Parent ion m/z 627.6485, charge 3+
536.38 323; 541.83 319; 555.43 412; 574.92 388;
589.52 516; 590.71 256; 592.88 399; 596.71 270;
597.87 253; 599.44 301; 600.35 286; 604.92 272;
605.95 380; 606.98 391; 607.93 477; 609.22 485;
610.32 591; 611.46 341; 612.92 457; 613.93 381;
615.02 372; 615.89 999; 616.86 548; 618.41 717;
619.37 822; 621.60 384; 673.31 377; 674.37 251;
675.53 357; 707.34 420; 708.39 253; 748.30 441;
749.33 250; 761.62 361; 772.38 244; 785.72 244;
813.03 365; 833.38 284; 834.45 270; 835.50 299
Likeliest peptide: ASVKEQEYLC[Carbamidomethyl]HVYVR
Certainty: fairly high
Chemical formula: C83H129N23O25S; Theoretical neutral mass: 1879.9251 Da; Protein: Synaptobrevin homolog YKT6 (Ykt6, Q9CQW1); Protein positions: 57-71; Taxon: Mus musculus; Order not shown by the fragments: A1-K4, E5-E7, Y8-L9, V12-R15
Fragment annotation: y4+ (536.38) | y6+ (833.38) | y8++ (555.43) | y11++ (748.30) | b7+ (772.38) | b10++ (604.92) | y5+ or b11++ (673.31)

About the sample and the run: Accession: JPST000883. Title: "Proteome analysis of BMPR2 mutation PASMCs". The specimen is from Mus musculus. Sample details: material: pulmonary artery smooth muscle cells; genotype: BMPR2 mutant, PERK conditional knockout; treatment: hypoxia. The peptides result from digestion with trypsin. Acquired on Orbitrap Fusion ETD. Fragment masses are of low resolution, good to about 0.5 m/z.